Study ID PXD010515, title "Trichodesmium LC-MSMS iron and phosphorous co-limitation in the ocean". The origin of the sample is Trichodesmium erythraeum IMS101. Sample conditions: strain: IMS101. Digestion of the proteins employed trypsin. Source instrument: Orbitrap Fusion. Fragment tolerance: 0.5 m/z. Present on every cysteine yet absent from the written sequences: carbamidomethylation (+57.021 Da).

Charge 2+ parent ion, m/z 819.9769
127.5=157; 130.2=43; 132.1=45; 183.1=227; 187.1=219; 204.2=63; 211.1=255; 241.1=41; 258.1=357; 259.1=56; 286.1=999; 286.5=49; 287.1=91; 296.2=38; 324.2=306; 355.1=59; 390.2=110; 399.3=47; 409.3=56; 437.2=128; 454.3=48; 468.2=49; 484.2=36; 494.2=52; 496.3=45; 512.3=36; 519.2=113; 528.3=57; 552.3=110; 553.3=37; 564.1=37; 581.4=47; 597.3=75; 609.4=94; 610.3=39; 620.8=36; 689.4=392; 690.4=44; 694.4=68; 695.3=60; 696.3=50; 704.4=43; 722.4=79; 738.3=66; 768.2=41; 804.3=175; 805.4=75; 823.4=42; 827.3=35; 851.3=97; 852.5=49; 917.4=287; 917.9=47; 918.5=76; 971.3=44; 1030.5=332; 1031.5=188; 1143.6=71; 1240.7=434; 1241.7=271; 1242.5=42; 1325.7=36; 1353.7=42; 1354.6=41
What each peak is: 204.2 -> y2 +GK; 390.2 -> y4 +SV; 519.2 -> y5 +E; 689.4 -> y7 +GL; 804.3 -> y8 +D; 917.4 -> y9 +I; 1030.5 -> y10 +I; 1143.6 -> y11 +I; 1240.7 -> y12 +P; 620.8 -> y12++; 1353.7 -> y13 +L; 286.1 -> b2 +VW; 399.3 -> b3 +L; 496.3 -> b4 +P; 609.4 -> b5 +I; 722.4 -> b6 +I; 187.1 -> y2-NH3; 704.4 -> b6-H2O; 258.1 -> a2; 468.2 -> a4; 581.4 -> a5; 694.4 -> a6; 610.3 -> b5 isotope; 690.4 -> y7 isotope; 805.4 -> y8 isotope; 1031.5 -> y10 isotope; 1241.7 -> y12 isotope; 1354.6 -> y13 isotope
First choice: VWLPIIIDGLESVGK (firm, 99%)
Mods: none | Molecular formula: C78H127N17O21 | Precursor error: +0.0 ppm | Share of listed intensity explained: 64% | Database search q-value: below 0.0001 | Species: Trichodesmium erythraeum